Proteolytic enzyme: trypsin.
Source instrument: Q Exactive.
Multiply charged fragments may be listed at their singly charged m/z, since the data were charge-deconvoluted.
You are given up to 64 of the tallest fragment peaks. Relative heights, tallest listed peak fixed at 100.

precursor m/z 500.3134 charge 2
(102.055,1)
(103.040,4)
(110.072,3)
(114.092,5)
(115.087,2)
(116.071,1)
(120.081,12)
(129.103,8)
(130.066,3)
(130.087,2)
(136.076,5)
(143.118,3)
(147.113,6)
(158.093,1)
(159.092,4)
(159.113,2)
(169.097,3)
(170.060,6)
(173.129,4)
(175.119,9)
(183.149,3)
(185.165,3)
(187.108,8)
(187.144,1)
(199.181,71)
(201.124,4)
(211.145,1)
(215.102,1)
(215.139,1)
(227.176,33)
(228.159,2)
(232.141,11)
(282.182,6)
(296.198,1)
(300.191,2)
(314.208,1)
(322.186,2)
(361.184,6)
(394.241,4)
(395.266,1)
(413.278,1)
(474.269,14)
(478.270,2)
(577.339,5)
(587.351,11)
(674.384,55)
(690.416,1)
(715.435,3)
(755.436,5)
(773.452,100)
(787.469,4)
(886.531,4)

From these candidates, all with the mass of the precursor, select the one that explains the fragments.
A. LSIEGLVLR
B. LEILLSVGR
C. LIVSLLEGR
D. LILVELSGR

Option C.

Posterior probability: 0.99
Matched peaks: 175.119 y1; 232.141 y2; 361.184 y3; 474.269 y4; 587.351 y5; 674.384 y6; 773.452 y7; 886.531 y8; 227.176 b2; 413.278 b4; 158.093 y1-NH3; 755.436 y7-H2O; 395.266 b4-H2O; 199.181 a2; 159.113 internal VS-CO; 169.097 internal VS-H2O; 173.129 internal SL-CO; 187.108 internal VS; 201.124 internal SL; 282.182 internal IVS-H2O; 296.198 internal SLL-H2O; 300.191 internal IVS; 314.208 internal SLL; 102.055 immonium E